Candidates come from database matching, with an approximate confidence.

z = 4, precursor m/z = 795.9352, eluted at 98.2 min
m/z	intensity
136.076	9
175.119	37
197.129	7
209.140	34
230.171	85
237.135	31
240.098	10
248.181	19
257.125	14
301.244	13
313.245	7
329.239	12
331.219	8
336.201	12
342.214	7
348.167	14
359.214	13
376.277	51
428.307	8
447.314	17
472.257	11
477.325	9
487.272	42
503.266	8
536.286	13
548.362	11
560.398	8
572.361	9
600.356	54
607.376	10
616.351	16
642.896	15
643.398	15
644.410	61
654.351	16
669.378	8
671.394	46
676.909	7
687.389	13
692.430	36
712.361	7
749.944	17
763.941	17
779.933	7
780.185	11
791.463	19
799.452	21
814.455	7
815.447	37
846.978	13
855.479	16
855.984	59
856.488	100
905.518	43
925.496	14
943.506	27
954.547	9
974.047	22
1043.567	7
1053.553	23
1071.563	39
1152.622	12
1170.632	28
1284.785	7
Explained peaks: no ion series assigned
Plausible peptides: no reliable match
Precursor neutral mass: 3179.712 Da

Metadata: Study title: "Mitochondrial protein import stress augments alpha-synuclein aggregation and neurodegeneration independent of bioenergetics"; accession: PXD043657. Sample species: Mus musculus. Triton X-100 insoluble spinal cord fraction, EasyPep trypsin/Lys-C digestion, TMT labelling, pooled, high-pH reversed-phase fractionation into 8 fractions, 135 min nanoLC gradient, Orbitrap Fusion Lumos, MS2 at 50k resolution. Sample conditions: material: spinal cord, Triton X-100 insoluble fraction; extract: 0.5% Triton X-100 insoluble fraction. The sample was digested using trypsin. The instrument was Orbitrap Fusion Lumos.